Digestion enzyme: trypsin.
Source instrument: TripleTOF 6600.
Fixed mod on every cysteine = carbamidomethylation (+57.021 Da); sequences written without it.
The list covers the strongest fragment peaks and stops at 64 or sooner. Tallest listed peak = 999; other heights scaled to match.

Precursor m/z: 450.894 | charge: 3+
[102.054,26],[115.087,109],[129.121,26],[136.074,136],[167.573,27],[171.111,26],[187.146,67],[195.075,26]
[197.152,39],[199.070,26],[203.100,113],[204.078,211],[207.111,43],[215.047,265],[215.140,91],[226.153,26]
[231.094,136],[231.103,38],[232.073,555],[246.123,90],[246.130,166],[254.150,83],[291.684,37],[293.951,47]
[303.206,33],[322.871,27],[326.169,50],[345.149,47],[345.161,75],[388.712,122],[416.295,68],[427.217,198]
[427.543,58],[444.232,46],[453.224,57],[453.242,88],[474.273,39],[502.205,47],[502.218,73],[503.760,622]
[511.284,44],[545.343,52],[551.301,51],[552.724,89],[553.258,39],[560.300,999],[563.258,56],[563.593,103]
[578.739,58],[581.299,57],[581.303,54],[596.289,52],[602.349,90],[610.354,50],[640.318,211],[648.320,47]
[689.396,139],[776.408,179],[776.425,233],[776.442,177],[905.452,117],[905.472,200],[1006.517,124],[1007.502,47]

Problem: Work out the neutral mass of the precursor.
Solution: The calculation (m/z − 1.00728) × 3 returns 1349.660 Da.

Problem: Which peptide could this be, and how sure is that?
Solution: ACITESSGEIRK
Confidence: confident

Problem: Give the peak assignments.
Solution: y10++ = 560.30 | y9++ = 503.76 | b2 = 232.07 | y7 = 776.43 | y11++ = 640.32 | a2 = 204.08 | y8 = 905.47 | y11+++ = 427.22 | y6 = 689.40 | internal-TE = 231.09 | y9 = 1006.52 | y7++ = 388.71 | internal-TE-CO = 203.10 | internal-IT = 215.14 | y5 = 602.35 | y8++ = 453.24 | b3 = 345.16 | y3 = 416.30 | internal-IT-CO = 187.15 | y4 = 545.34 | y10-H2O++ = 551.30 | y8-H2O++ = 444.23 | y2 = 303.21 | imm(E) = 102.05